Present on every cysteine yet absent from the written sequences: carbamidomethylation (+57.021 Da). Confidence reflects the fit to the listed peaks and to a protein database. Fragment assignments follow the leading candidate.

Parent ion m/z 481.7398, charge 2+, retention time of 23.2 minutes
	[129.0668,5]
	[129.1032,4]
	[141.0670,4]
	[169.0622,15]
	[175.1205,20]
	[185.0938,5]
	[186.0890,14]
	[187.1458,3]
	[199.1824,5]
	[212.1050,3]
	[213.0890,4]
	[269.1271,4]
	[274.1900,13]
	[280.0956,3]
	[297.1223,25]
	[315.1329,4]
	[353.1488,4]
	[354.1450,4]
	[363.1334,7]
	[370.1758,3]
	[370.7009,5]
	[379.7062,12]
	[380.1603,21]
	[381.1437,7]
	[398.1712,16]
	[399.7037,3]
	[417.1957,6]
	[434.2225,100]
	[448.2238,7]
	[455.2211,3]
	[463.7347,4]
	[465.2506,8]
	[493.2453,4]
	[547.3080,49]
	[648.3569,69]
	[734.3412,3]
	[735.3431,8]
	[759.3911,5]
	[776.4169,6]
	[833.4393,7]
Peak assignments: 175.1205 (y1 +R), 274.1900 (y2 +V), 434.2225 (y3 +C), 547.3080 (y4 +I), 648.3569 (y5 +T), 776.4169 (y6 +Q), 833.4393 (y7 +G), 315.1329 (b3 +EGQ), 417.1957 (y3-NH3), 759.3911 (y6-NH3), 379.7062 (y6-H2O++), 169.0622 (b2-H2O), 297.1223 (b3-H2O), 398.1712 (b4-H2O), 186.0890 (int. GQ)
Best match: EGQTICVR (99%)
Chemical formula: C38H67N13O14S
Theoretical neutral mass: 961.4651 Da
Error: -0.1 ppm
Backbone bonds with an ion: 7 of 7
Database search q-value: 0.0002
Species: Homo sapiens
Measured neutral mass: 961.465 Da
Residues whose order the peaks leave open: none

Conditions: This one is from Homo sapiens. Immunoprecipitation from HEK293T cells, digested peptides analyzed on Orbitrap Fusion Lumos with Easy nLC, C18 50 cm column, 90 min gradient, HCD fragmentation. Recorded for this sample: strain: HEK293T; material: cells. Protein cleavage by trypsin. Measured on Orbitrap Fusion Lumos.